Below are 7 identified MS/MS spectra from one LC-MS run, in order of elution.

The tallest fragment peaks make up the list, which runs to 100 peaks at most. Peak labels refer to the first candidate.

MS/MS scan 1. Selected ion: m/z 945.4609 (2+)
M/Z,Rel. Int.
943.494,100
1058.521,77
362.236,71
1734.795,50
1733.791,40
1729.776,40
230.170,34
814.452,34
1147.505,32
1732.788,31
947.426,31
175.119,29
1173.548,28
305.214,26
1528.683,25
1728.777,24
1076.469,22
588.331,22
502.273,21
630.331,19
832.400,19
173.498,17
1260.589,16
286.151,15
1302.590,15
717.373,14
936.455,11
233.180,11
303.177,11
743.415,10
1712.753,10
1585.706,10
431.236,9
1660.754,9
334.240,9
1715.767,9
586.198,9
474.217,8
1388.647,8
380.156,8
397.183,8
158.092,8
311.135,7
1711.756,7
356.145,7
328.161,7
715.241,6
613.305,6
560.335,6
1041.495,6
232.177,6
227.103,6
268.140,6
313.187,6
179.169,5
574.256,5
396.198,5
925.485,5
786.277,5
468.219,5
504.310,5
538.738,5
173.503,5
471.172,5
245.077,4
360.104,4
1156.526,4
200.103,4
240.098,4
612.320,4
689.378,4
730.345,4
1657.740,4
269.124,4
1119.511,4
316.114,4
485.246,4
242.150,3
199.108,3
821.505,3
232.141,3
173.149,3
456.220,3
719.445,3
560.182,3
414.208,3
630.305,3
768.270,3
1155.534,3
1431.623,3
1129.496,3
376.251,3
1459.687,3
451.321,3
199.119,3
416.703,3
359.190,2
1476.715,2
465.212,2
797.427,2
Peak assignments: 175.12 is y1 +R | 303.18 is y2 +Q | 431.24 is y3 +Q | 502.27 is y4 +A | 630.33 is y5 +Q | 743.42 is y6 +I | 814.45 is y7 +A | 943.49 is y8 +E | 1058.52 is y9 +D | 1173.55 is y10 +D | 1302.59 is y11 +E | 1431.62 is y12 +E | 1528.68 is y13 +P | 362.24 is b1 +(+304.21)-G | 588.33 is b3 +PE | 717.37 is b4 +E | 832.40 is b5 +D | 947.43 is b6 +D | 1076.47 is b7 +E | 1147.51 is b8 +A | 1260.59 is b9 +I | 1388.65 is b10 +Q | 1459.69 is b11 +A | 158.09 is y1-NH3 | 286.15 is y2-NH3 | 414.21 is y3-NH3 | 485.25 is y4-NH3 | 613.31 is y5-NH3 | 797.43 is y7-NH3 | 925.49 is y8-H2O | 1041.50 is y9-NH3 | 1155.53 is y10-H2O | 1156.53 is y10-NH3 | 1129.50 is b8-H2O | 334.24 is a1 | 560.34 is a3 | 689.38 is a4 | 1119.51 is a8 | 936.46 is p-H2O(2+) | 199.11 is int PE-CO | 200.10 is int QA | 227.10 is int PE | 242.15 is int IQ | 245.08 is int ED | 313.19 is int AIQ | 316.11 is int DEA | 328.16 is int QAQ | 356.15 is int PEE | 360.10 is int EDD | 456.22 is int QAQQ | 471.17 is int PEED | 586.20 is int PEEDD | 715.24 is int PEEDDE | 305.21 is intact tag
Proposed sequence: (+304.21)-GPEEDDEAIQAQQR (confident, 99%)
Monoisotopic mass: 1888.9087 Da
Residues whose order the peaks leave open: none

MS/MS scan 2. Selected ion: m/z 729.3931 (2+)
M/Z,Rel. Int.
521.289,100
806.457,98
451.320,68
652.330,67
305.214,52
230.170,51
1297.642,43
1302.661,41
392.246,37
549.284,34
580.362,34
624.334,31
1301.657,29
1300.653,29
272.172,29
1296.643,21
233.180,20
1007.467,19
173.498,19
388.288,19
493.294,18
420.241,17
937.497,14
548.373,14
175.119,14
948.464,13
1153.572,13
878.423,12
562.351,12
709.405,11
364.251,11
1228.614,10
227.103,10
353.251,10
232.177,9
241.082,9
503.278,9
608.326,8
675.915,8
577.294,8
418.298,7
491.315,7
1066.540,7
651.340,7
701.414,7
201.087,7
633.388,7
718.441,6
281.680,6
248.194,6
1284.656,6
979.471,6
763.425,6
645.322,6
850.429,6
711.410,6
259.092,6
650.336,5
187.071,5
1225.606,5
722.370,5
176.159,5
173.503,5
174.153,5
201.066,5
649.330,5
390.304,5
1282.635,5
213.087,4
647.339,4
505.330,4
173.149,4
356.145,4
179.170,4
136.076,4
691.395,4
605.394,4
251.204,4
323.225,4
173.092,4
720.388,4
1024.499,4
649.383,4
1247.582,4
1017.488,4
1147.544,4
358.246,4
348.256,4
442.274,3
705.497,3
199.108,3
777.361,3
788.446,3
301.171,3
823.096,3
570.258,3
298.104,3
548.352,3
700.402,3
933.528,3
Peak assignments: 451.32 is y1 +K(+304.21) | 580.36 is y2 +E | 709.41 is y3 +E | 806.46 is y4 +P | 937.50 is y5 +M | 1066.54 is y6 +E | 392.25 is b1 +(+304.21)-S | 521.29 is b2 +E | 652.33 is b3 +M | 878.42 is b5 +PE | 1007.47 is b6 +E | 562.35 is y2-H2O | 691.40 is y3-H2O | 788.45 is y4-H2O | 503.28 is b2-H2O | 364.25 is a1 | 493.29 is a2 | 624.33 is a3 | 850.43 is a5 | 979.47 is a6 | 720.39 is p-H2O(2+) | 199.11 is int PE-CO | 227.10 is int PE | 241.08 is int EE-H2O | 259.09 is int EE | 356.15 is int PEE | 305.21 is intact tag
Proposed sequence: (+304.21)-SEMPEEK(+304.21) (confident, 99%)
Monoisotopic mass: 1456.7729 Da
Residues whose order the peaks leave open: none

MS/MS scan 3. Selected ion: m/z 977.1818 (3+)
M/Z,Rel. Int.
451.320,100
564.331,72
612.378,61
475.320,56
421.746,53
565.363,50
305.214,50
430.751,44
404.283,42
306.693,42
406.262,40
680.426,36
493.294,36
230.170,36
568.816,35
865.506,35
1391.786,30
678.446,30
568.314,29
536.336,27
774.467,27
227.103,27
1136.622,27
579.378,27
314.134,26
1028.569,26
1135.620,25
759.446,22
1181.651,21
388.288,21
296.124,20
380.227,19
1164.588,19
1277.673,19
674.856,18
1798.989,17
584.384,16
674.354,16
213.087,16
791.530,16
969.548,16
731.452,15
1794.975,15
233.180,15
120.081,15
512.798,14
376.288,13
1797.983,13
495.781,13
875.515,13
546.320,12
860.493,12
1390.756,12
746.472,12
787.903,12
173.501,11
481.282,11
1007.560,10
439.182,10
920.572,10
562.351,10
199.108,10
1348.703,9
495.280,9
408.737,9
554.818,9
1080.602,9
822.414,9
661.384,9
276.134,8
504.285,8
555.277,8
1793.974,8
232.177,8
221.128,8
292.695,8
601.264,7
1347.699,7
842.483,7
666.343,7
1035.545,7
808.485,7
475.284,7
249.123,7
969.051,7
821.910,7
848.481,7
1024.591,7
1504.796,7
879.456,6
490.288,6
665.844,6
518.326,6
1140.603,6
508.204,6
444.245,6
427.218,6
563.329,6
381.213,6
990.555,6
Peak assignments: 451.32 is y1 +K(+304.21) | 579.38 is y2 +Q | 680.43 is y3 +T | 808.49 is y4 +Q | 865.51 is y5 +G | 1028.57 is y6 +Y | 404.28 is b1 +(+304.21)-V | 475.32 is b2 +A | 612.38 is b3 +H | 306.69 is b3(2+) | 759.45 is b4 +F | 380.23 is b4(2+) | 860.49 is b5 +T | 430.75 is b5(2+) | 1007.56 is b6 +F | 504.29 is b6(2+) | 1135.62 is b7 +Q | 568.31 is b7(2+) | 1347.70 is b9 +PD | 674.35 is b9(2+) | 562.35 is y2-NH3 | 848.48 is y5-NH3 | 842.48 is b5-H2O | 421.75 is b5-H2O(2+) | 495.28 is b6-H2O(2+) | 665.84 is b9-NH3(2+) | 821.91 is b12-H2O(2+) | 376.29 is a1 | 584.38 is a3 | 731.45 is a4 | 199.11 is int PE-CO | 213.09 is int PD | 221.13 is int FT-CO | 227.10 is int PE | 249.12 is int FT | 276.13 is int FQ | 296.12 is int PES-H2O | 314.13 is int PES | 427.22 is int PESL | 439.18 is int PDPE | 555.28 is int PESLQ | 120.08 is Imm-F | 305.21 is intact tag | 568.82 is b7(2+) iso1 | 666.34 is b9-NH3(2+) iso1 | 674.86 is b9(2+) iso1 | 822.41 is b12-H2O(2+) iso1 | 1136.62 is b7 iso1 | 1348.70 is b9 iso1
Proposed sequence: (+304.21)-VAHFTFQPDPESLQYGQTQK(+304.21) (confident, 99%)
Monoisotopic mass: 2928.5267 Da
Residues whose order the peaks leave open: P8-D9, P10-Q14

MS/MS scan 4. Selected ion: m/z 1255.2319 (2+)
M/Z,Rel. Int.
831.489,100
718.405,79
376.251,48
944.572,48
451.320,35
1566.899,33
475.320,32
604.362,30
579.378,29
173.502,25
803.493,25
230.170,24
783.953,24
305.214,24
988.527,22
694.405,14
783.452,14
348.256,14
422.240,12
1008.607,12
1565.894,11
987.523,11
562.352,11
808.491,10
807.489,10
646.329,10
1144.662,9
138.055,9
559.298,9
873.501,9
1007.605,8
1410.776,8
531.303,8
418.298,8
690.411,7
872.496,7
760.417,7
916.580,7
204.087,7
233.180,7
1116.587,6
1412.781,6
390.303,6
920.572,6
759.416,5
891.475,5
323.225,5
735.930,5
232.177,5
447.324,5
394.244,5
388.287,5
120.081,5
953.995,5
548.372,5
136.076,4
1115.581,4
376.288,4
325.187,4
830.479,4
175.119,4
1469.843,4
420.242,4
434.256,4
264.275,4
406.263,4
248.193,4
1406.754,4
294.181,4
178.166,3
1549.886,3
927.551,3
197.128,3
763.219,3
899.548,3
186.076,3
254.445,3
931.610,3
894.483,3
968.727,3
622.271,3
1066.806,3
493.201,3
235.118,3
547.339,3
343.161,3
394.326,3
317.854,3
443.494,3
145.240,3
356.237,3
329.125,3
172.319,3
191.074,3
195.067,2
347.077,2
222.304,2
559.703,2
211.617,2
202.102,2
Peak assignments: 451.32 is y1 +K(+304.21) | 579.38 is y2 +Q | 694.41 is y3 +D | 807.49 is y4 +L | 920.57 is y5 +L | 1007.61 is y6 +S | 1144.66 is y7 +H | 1565.89 is y11 | 783.45 is y11(2+) | 376.25 is b1 +(+304.21)-A | 475.32 is b2 +V | 604.36 is b3 +E | 718.41 is b4 +N | 831.49 is b5 +L | 944.57 is b6 +I | 562.35 is y2-NH3 | 927.55 is b6-NH3 | 348.26 is a1 | 447.32 is a2 | 690.41 is a4 | 803.49 is a5 | 916.58 is a6 | 197.13 is int PV | 294.18 is int PPV | 325.19 is int PVQ | 343.16 is int VEN | 422.24 is int PPVQ | 559.30 is int PPVQH | 646.33 is int PPVQHS | 305.21 is intact tag | 783.95 is y11(2+) iso1 | 808.49 is y4 iso1
Proposed sequence: (+304.21)-AVENLIPPVQHSLLDQK(+304.21) (confident, 99%)
Monoisotopic mass: 2508.4561 Da
Residues whose order the peaks leave open: P7-Q10

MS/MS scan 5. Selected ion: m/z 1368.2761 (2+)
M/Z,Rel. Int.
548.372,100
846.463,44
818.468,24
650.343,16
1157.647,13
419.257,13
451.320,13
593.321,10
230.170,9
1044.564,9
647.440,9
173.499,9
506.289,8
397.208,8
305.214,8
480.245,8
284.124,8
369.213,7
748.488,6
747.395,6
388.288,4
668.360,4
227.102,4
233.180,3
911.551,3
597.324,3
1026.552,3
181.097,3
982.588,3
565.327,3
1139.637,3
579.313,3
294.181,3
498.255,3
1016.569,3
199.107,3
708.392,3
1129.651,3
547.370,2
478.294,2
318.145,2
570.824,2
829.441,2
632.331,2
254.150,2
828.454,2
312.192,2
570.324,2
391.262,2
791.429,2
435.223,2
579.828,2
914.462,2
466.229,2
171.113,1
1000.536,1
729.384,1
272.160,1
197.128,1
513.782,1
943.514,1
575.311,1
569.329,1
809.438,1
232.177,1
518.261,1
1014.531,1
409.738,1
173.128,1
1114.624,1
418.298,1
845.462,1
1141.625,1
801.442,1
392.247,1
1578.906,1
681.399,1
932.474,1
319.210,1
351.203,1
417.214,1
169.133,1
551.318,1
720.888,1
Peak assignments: 451.32 is y1 +K(+304.21) | 548.37 is y2 +P | 647.44 is y3 +V | 748.49 is y4 +T | 911.55 is y5 +Y | 982.59 is y6 +A | 1578.91 is y12 | 419.26 is b1 +(+304.21)-N | 506.29 is b2 +S | 593.32 is b3 +S | 650.34 is b4 +G | 747.40 is b5 +P | 846.46 is b6 +V | 943.51 is b7 +P | 1044.56 is b8 +T | 1157.65 is b9 +L | 575.31 is b3-H2O | 632.33 is b4-H2O | 729.38 is b5-H2O | 828.45 is b6-H2O | 829.44 is b6-NH3 | 1026.55 is b8-H2O | 1139.64 is b9-H2O | 391.26 is a1 | 478.29 is a2 | 565.33 is a3 | 818.47 is a6 | 1016.57 is a8 | 1129.65 is a9 | 169.13 is int PV-CO | 171.11 is int GI | 181.10 is int PT-H2O | 197.13 is int PV | 199.11 is int PT | 227.10 is int PE | 254.15 is int GPV | 272.16 is int GIT | 284.12 is int PEG | 294.18 is int PVP | 312.19 is int PTL | 351.20 is int GPVP | 397.21 is int LPEG | 435.22 is int TVAY | 498.26 is int PEGIT | 597.32 is int PEGITV | 305.21 is intact tag
Proposed sequence: (+304.21)-NSSGPVPTLPEGITVAYTVPK(+304.21) (confident, 99%)
Monoisotopic mass: 2734.5402 Da
Residues whose order the peaks leave open: P10-V15

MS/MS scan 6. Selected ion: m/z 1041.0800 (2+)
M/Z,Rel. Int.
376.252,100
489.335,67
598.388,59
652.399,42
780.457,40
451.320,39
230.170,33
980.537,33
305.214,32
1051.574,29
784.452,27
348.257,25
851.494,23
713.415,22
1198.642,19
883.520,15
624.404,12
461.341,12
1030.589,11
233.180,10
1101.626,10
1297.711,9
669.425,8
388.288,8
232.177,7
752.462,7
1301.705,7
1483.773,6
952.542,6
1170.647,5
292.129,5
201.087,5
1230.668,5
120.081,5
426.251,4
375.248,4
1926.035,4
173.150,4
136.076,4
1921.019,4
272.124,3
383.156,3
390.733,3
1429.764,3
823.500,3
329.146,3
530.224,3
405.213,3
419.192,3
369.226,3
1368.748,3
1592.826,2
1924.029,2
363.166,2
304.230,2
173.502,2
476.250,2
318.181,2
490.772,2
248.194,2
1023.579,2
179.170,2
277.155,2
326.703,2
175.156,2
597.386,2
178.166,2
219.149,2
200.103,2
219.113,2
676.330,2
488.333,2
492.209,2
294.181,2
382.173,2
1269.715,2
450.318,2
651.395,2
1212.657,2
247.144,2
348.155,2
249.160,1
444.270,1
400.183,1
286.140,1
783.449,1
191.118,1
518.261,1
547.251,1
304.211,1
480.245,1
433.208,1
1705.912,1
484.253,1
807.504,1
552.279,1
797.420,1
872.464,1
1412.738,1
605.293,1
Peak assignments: 451.32 is y1 +K(+304.21) | 598.39 is y2 +F | 713.42 is y3 +D | 784.45 is y4 +A | 883.52 is y5 +V | 1030.59 is y6 +F | 1101.63 is y7 +A | 1230.67 is y8 +E | 1301.71 is y9 +A | 1429.76 is y10 +Q | 1592.83 is y11 +Y | 1705.91 is y12 +L | 376.25 is b1 +(+304.21)-A | 489.34 is b2 +L | 652.40 is b3 +Y | 780.46 is b4 +Q | 851.49 is b5 +A | 980.54 is b6 +E | 1051.57 is b7 +A | 1198.64 is b8 +F | 1297.71 is b9 +V | 1368.75 is b10 +A | 1483.77 is b11 +D | 1212.66 is y8-H2O | 1412.74 is y10-NH3 | 348.26 is a1 | 461.34 is a2 | 624.40 is a3 | 752.46 is a4 | 823.50 is a5 | 952.54 is a6 | 1023.58 is a7 | 1170.65 is a8 | 1269.72 is a9 | 191.12 is int AF-CO | 200.10 is int QA | 201.09 is int AE | 219.11 is int AF | 219.15 is int FV-CO | 247.14 is int FV | 249.16 is int LY-CO | 272.12 is int AEA | 277.16 is int LY | 286.14 is int VAD | 292.13 is int YQ | 318.18 is int AFV | 329.15 is int QAE | 348.16 is int EAF | 363.17 is int YQA | 400.18 is int QAEA | 405.21 is int LYQ | 419.19 is int AEAF | 433.21 is int FVAD | 476.25 is int LYQA | 492.21 is int YQAE | 120.08 is Imm-F | 136.08 is Imm-Y | 305.21 is intact tag
Proposed sequence: (+304.21)-ALYQAEAFVADFK(+304.21) (confident, 99%)
Monoisotopic mass: 2080.1490 Da
Residues whose order the peaks leave open: none

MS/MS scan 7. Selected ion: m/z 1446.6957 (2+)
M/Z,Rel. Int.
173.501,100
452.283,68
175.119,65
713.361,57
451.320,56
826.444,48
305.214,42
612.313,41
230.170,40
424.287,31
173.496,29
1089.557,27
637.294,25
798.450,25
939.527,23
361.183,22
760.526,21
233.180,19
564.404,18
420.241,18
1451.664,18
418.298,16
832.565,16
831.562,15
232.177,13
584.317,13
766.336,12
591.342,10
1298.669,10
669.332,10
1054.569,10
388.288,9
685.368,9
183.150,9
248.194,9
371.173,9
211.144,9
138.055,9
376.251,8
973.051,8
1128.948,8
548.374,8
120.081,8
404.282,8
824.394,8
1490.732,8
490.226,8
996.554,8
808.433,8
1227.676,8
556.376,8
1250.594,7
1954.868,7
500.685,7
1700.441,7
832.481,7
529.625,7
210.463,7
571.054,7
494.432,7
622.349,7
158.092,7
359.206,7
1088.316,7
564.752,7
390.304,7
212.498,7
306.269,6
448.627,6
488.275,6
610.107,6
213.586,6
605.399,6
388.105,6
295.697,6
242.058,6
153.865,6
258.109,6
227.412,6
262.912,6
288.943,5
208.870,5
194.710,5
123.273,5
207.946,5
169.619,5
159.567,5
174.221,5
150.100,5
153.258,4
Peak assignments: 175.12 is y1 +R | 361.18 is y3 +AD | 490.23 is y4 +E | 637.29 is y5 +F | 766.34 is y6 +E | 1089.56 is y9 +PIL | 1451.66 is y12 +AMC(+57.02) | 452.28 is b1 +(+304.21)-F | 612.31 is b2 +C(+57.02) | 713.36 is b3 +T | 826.44 is b4 +L | 939.53 is b5 +L | 996.55 is b6 +G | 158.09 is y1-NH3 | 808.43 is b4-H2O | 424.29 is a1 | 584.32 is a2 | 685.37 is a3 | 798.45 is a4 | 258.11 is int ADA | 371.17 is int C(+57.02)PI | 120.08 is Imm-F | 305.21 is intact tag
Proposed sequence: (+304.21)-FC(+57.02)TLLGGTTADAMC(+57.02)PILEFEADR (confident, 99%)
Monoisotopic mass: 2891.3828 Da
Residues whose order the peaks leave open: G7-D11, A12-C14, P15-L17, A21-D22

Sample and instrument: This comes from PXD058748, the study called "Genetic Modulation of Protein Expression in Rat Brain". Organism of origin: Rattus norvegicus. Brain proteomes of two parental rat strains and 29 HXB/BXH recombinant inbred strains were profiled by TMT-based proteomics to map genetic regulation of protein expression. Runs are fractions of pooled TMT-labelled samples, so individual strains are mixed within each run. Recorded for this sample: material: whole brain. Digested with trypsin. These are HCD spectra acquired on Orbitrap Fusion.